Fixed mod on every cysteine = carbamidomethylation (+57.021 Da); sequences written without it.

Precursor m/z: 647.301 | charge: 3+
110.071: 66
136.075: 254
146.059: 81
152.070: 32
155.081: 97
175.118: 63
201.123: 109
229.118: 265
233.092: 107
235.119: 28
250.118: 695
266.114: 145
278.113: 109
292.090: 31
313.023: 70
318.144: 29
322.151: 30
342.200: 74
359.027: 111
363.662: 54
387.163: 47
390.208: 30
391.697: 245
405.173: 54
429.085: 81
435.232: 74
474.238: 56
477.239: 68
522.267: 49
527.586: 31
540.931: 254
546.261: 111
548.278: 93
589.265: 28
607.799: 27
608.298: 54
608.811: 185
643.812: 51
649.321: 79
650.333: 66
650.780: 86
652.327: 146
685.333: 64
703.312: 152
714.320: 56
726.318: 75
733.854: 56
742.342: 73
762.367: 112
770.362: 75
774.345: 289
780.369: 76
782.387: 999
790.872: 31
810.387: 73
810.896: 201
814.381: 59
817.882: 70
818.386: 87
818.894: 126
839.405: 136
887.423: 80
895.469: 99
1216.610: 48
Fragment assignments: y1 at 175.118, y3 at 390.208, y4 at 477.239, y5 at 548.278, y6 at 685.333, y7 at 782.387, y7^2+ at 391.697, y8 at 895.469, y11 at 1216.610, y11^2+ at 608.811, y12^2+ at 652.327, y13^2+ at 733.854, y14^2+ at 762.367, y15^2+ at 810.896, y15^3+ at 540.931, y12-17^2+ at 643.812, internal YPG at 318.144, internal PSH at 322.151, internal PGYS at 405.173, internal PSHI at 435.232, H immonium at 110.071, Y immonium at 136.075
Proposed peptides:
#1 (ac)-NYPGYSPSHIPHASQSR (90%)
Chemical formula: C85H122N26O27 | Calculated monoisotopic mass: 1938.8973 Da | Protein match: A disintegrin and metalloproteinase with thrombospondin motifs 18 (ADAMTS18, Q8TE60) | Residues: 223-239 | Neutral mass: 1938.881 Da

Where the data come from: The biological source of the sample is Homo sapiens. The digesting enzyme was trypsin. Ions fragmented via HCD.